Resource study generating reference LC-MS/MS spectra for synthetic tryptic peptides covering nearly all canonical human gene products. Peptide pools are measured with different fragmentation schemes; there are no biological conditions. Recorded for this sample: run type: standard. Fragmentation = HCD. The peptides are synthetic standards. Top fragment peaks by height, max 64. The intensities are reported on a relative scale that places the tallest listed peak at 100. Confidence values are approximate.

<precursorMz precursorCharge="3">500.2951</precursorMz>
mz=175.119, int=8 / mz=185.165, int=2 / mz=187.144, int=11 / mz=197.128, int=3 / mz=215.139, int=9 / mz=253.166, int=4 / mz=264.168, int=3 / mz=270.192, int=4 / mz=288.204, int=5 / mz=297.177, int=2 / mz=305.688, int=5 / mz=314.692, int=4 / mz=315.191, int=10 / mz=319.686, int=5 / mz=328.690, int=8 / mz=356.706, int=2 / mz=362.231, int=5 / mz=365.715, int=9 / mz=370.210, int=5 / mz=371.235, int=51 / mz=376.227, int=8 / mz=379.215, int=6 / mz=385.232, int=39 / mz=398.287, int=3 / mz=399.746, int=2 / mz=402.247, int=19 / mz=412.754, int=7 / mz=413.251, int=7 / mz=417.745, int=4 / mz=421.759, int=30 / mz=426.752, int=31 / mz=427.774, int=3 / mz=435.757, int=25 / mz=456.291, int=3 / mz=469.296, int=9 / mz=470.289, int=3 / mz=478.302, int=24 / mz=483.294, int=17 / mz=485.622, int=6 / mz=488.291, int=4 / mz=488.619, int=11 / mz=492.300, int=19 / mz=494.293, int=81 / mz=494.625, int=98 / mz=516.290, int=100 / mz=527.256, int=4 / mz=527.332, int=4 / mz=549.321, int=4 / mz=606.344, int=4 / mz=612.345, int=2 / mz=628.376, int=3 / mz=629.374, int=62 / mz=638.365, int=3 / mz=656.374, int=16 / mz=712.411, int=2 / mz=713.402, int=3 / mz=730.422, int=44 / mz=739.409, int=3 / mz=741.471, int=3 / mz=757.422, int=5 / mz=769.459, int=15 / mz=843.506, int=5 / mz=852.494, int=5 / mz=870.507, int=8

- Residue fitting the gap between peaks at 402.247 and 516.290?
  A difference of 114.043 is observed; it matches asparagine (N), residue mass 114.043.

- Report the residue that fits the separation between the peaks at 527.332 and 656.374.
  The observed gap, 129.042, agrees with the residue mass of glutamate (E), 129.043.

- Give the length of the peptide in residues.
  Number of residues: 12.

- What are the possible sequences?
  LRKEELTLNNIR [secure]

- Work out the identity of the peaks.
  175.12: y1
187.14: internal LT-CO
197.13: internal LT-H2O
215.14: internal LT
253.17: b2-NH3
264.17: b4++
270.19: b2
288.20: y2
315.19: y5++
319.69: b5-H2O++
328.69: b5++
356.71: y6-H2O++
365.72: y6++
376.23: b6-H2O++
385.23: b6++
398.29: b3
402.25: y3
413.25: y7-H2O++
426.75: b7-H2O++
435.76: b7++
483.29: b8-H2O++
492.30: b8++
494.29: prec-H2O+++
494.63: prec-NH3+++
516.29: y4
527.33: b4
549.32: b9++
606.34: b10++
612.35: y5-NH3
628.38: a5
629.37: y5
638.37: b5-H2O
656.37: b5
712.41: y6-H2O
713.40: y6-NH3
730.42: y6
769.46: b6
843.51: y7
852.49: b7-H2O
870.51: b7

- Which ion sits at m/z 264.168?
  m/z 264.168 is b4++: the first 4 residues (LRKE), charge 2+.